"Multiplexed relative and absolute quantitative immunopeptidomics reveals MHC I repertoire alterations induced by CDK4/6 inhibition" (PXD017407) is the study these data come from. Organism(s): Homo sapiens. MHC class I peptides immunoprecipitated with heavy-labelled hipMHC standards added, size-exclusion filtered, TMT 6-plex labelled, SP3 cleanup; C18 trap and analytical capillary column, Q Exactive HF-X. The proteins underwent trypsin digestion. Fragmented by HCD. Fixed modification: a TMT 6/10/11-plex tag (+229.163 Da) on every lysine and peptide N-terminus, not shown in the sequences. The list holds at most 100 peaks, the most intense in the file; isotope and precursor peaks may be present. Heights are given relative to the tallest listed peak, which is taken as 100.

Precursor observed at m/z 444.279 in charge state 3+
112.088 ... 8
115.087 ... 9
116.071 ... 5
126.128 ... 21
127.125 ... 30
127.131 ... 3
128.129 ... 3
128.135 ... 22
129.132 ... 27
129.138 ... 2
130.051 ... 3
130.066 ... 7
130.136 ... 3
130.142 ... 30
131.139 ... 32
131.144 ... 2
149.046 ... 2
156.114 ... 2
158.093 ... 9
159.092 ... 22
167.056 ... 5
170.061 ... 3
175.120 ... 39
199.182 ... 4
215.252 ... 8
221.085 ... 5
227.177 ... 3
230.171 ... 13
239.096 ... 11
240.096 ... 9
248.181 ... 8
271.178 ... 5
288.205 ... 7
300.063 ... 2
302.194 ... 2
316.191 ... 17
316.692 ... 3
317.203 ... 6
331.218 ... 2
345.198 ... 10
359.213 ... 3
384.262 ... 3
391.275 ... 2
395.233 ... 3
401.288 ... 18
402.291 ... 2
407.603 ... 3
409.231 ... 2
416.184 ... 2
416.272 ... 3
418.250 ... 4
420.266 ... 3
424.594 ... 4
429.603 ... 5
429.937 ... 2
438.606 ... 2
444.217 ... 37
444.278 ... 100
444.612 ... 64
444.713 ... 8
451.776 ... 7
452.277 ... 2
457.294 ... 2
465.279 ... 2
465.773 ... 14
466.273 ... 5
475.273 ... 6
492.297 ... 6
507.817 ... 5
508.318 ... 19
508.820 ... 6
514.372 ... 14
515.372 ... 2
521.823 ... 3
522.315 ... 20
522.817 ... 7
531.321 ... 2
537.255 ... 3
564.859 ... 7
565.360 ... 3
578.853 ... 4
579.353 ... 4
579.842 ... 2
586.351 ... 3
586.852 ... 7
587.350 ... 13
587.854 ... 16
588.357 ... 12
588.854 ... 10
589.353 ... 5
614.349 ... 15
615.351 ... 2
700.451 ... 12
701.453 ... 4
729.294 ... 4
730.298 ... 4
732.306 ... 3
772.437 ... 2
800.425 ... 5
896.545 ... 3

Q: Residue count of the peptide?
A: The peptide is 9 residues long.

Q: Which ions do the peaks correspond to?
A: y1 (175.12), y2 (288.21), y3 (401.29), y4 (514.37), y5 (700.45), y7²⁺ (457.29), y8²⁺ (507.82), b1 (317.20), b2 (418.25), b3 (475.27), b4²⁺ (316.19), b5²⁺ (409.23), b6²⁺ (465.77), b7²⁺ (522.32), b8²⁺ (578.85), y1-NH3 (158.09), y2-NH3 (271.18), y3-NH3 (384.26), y6-NH3²⁺ (420.27), y7-NH3 (896.55), b4-NH3 (614.35), b5-NH3 (800.43), precursor-NH3³⁺ (438.61), precursor³⁺ (444.28), int. LL-CO (199.18), int. LL (227.18), Imm-R-NH3 (112.09), Imm-W (159.09), whole tag (230.17), tag reporter (126.13), tag reporter (127.13), tag reporter (127.13), tag reporter (128.13), tag reporter (128.14), tag reporter (129.13), tag reporter (129.14), tag reporter (130.14), tag reporter (130.14), tag reporter (131.14), tag reporter (131.14), b4²⁺ iso1 (316.69), y3 iso1 (402.29), precursor³⁺ iso1 (444.61), b6²⁺ iso1 (466.27), y4 iso1 (515.37), b7²⁺ iso1 (522.82), b8²⁺ iso1 (579.35), b4-NH3 iso1 (615.35), y5 iso1 (701.45)

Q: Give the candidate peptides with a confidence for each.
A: STGRWLLLR (0.99)

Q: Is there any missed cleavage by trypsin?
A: It contains 1, located after R4.

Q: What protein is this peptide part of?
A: N-acetylglucosamine-1-phosphodiester alpha-N-acetylglucosaminidase (NAGPA, Q9UK23), residues 4 to 12.

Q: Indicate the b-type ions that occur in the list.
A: b1, b2, b3, b4, b5, b6, b7 and b8.

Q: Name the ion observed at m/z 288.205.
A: The signal at m/z 288.205 is annotated y2: the last 2 residues (LR), charge 1+.